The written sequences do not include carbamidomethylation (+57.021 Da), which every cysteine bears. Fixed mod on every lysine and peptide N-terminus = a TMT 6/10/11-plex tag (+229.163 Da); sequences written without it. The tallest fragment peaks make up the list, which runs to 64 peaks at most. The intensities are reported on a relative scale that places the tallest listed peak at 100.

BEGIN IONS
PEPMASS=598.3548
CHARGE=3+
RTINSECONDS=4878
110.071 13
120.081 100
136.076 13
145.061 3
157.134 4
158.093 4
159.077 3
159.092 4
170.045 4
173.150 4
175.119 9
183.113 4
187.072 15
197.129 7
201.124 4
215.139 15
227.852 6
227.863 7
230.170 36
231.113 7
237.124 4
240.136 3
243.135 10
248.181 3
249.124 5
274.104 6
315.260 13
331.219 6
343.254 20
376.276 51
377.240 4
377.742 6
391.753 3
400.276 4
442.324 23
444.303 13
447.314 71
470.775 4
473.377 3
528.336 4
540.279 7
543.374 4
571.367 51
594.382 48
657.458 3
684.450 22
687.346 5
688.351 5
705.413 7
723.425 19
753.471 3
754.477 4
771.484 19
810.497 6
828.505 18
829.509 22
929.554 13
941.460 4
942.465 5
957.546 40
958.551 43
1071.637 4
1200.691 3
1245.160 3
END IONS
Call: IVELSGELEFAK
Posterior probability: 0.99
Competing matches: none
Modifications: only the fixed ones
Elemental formula: C77[13C]8H139N15[15N]2O24
Calculated mass: 1792.0388 Da
Matched intensity: 76%
Cleavages seen: 11 of 11
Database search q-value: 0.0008
Order not shown by the fragments: none
Fragment annotation:
376.276  y(1)+
447.314  y(2)+
594.382  y(3)+
723.425  y(4)+
343.254  b(1)+
442.324  b(2)+
571.367  b(3)+
684.450  b(4)+
771.484  b(5)+
828.505  b(6)+
957.546  b(7)+
705.413  y(4)-H2O+
753.471  b(5)-H2O+
810.497  b(6)-H2O+
315.260  a(1)+
543.374  a(3)+
929.554  a(7)+
145.061  internal SG
159.077  internal GE-CO
183.113  internal LS-H2O
187.072  internal GE
201.124  internal LS
215.139  internal EL-CO
243.135  internal EL
274.104  internal SGE
120.081  immonium F
230.170  intact tag
958.551  b(7)+ isotope

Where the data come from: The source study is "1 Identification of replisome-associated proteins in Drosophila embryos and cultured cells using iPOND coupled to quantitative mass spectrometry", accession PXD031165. Species sampled: Drosophila melanogaster. Protease for the digest: trypsin. The peptide ions were fragmented by HCD.